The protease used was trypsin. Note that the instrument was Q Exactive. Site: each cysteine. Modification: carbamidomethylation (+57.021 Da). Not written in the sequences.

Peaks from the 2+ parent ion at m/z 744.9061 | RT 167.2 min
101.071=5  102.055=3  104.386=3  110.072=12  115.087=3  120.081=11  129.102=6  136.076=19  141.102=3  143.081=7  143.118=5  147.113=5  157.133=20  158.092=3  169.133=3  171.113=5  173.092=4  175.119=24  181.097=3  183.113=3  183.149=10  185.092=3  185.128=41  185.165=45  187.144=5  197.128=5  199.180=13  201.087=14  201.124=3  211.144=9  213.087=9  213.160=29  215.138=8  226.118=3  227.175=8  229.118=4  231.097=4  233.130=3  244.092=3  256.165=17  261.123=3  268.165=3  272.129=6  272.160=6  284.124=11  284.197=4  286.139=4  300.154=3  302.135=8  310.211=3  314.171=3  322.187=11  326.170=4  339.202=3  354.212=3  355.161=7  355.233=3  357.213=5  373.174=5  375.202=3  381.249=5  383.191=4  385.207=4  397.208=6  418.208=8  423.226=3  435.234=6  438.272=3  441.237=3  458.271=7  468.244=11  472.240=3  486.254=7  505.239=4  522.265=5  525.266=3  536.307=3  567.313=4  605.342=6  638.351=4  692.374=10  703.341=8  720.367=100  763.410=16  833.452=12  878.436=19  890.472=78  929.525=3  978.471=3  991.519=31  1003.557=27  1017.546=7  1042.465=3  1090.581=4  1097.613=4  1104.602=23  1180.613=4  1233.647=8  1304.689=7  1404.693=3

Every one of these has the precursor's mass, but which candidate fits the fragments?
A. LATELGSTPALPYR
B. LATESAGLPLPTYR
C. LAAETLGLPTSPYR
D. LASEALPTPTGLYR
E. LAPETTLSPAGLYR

Option: C; peptide: LAAETLGLPTSPYR. Ion types: b and y; matched: 4 for A, 3 for B, 14 for C, 5 for D and 4 for E.

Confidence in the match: secure, 99%
Peak assignments:
y1: 175.119
y3: 435.234
y4: 522.265
y6: 720.367
y7: 833.452
y8: 890.472
y9: 1003.557
y10: 1104.602
y11: 1233.647
y12: 1304.689
b2: 185.128
b3: 256.165
b4: 385.207
b5: 486.254
y1-NH3: 158.092
y3-NH3: 418.208
y4-NH3: 505.239
y6-NH3: 703.341
b5-H2O: 468.244
b7-H2O: 638.351
a2: 157.133
a4: 357.213
internal AA-CO: 115.087
internal AA: 143.081
internal LG-CO: 143.118
internal LG: 171.113
internal AE-CO: 173.092
internal LP-CO: 183.149
internal SP: 185.092
internal TL-CO: 187.144
internal TL-H2O: 197.128
internal AE: 201.087
internal LP: 211.144
internal ET-H2O: 213.087
internal TL: 215.138
internal ET: 231.097
internal PY-CO: 233.130
internal PY: 261.123
internal GLP: 268.165
internal TLG: 272.160
internal AET-H2O: 284.124
internal LGL: 284.197
internal PTS: 286.139
internal AET: 302.135
internal AAET: 373.174
internal LGLP: 381.249
internal PTSP: 383.191
immonium E: 102.055
immonium Y: 136.076